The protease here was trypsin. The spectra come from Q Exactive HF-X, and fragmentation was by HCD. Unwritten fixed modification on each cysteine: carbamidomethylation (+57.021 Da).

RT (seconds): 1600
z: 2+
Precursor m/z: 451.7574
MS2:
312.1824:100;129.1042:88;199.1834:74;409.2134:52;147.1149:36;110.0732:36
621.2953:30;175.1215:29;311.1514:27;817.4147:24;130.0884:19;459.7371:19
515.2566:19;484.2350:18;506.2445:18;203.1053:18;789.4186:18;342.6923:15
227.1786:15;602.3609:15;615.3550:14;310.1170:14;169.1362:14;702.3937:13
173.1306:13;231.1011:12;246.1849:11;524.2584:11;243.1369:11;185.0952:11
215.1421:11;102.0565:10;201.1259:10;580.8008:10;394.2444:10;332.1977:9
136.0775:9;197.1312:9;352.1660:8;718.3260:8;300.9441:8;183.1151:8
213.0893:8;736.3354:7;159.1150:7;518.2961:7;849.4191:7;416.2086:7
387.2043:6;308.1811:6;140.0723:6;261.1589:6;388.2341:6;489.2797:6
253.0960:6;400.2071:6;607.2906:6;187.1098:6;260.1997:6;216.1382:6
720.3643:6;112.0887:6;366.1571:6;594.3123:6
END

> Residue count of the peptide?
It has 9 residues.

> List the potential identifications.
ISSPSVANK
Probability correct: 99%

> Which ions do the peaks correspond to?
y1-H2O: 129.1042
y1-NH3: 130.0884
y1: 147.1149
a2: 173.1306
b2-H2O: 183.1151
b2: 201.1259
y4(2+): 216.1382
y2: 261.1589
y6(2+): 308.1811
y3: 332.1977
y7-H2O(2+): 342.6923
y5: 518.2961
y6: 615.3550
y7: 702.3937
y8: 789.4186

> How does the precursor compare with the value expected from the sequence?
The calculated m/z comes out at 451.7507, for an error of +14.8 ppm.

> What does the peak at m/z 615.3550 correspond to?
Peak m/z 615.3550 -> y6: the last 6 residues (PSVANK), charge 1+.